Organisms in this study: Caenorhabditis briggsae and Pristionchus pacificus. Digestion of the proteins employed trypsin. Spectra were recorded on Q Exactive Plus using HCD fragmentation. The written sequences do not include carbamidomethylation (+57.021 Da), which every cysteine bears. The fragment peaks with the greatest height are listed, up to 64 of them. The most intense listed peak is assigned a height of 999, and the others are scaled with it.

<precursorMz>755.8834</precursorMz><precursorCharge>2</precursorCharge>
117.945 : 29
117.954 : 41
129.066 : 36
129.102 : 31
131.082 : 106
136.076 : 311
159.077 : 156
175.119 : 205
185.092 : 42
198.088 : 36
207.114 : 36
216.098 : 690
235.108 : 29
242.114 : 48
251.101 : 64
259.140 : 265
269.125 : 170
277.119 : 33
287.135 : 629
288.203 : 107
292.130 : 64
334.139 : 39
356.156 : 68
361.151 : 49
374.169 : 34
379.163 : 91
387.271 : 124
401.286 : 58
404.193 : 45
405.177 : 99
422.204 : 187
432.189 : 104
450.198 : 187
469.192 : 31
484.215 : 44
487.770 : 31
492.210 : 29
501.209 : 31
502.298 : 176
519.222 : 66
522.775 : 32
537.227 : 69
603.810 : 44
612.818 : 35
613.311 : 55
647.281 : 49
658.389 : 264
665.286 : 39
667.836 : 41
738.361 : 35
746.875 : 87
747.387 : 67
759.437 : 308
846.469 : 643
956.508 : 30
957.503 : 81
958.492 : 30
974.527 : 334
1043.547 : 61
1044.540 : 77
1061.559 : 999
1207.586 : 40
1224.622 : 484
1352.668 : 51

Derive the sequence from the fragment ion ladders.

The 2+ precursor at m/z 755.8834 corresponds to a neutral mass of 1509.752 Da.

Reading the y ions from the C-terminus, with water plus a proton (19.018) as the start:
y1 175.119: +156.101 = R
y2 288.203: +113.084 = L/I
y3 387.271: +99.068 = V
y4 502.298: +115.027 = D
y 658.389: +156.091 = tentatively R, or G + V, order unknown
y 759.437: +101.048 = T
y 846.469: +87.032 = S
y 974.527: +128.058 = Q
y 1061.559: +87.032 = S
y 1224.622: +163.063 = Y
The last y ion falls 286.14 short of MH+, which corresponds to a gap, not read here

b ladder from the N-terminus, baseline proton = 1.007:
b2 159.077: +158.070 = tentatively A + S, or G + T, order unknown
b3 216.098: +57.021 = G
b4 287.135: +71.037 = A
b5 450.198: +163.063 = Y
b6 537.227: +87.029 = S
b7 665.286: +128.059 = Q

From these steps alone: [158.070]GAYSQST[156.091]DVLR. L is written for L/I.

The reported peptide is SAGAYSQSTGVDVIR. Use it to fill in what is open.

The gap of 158.070 is SA, calculated 158.069.
The gap of 156.091 is GV, calculated 156.090.
The peptide's calculated mass is 1509.742 Da.

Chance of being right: 0.99
Marked peaks: {"y(10)": 1061.56, "b(3)": 216.10, "y(8)": 846.47, "b(4)": 287.14, "y(11)": 1224.62, "y(9)": 974.53, "immonium Y": 136.08, "y(7)": 759.44, "a(4)": 259.14, "y(6)": 658.39, "y(1)": 175.12, "b(5)": 450.20, "a(5)": 422.20, "y(4)": 502.30, "b(4)-18": 269.13, "b(2)": 159.08, "y(3)": 387.27, "y(2)": 288.20, "a(2)": 131.08, "b(5)-18": 432.19, "YSQ internal": 379.16, "parent-18^2": 746.88, "y(9)-17": 957.50, "y(10)-17": 1044.54, "b(6)": 537.23, "b(6)-18": 519.22, "YS internal": 251.10, "GAY internal": 292.13, "y(10)-18": 1043.55, "b(7)-18": 647.28, "YSQ-18 internal": 361.15, "y(11)-18^2": 603.81, "y(13)-18^2": 667.84, "y(11)-17": 1207.59, "b(7)": 665.29, "AG internal": 129.07, "AY-28 internal": 207.11, "b(3)-18": 198.09, "y(11)^2": 612.82, "QSTG internal": 374.17, "y(10)-17^2": 522.78, "y(9)^2": 487.77, "y(9)-18": 956.51, "AY internal": 235.11}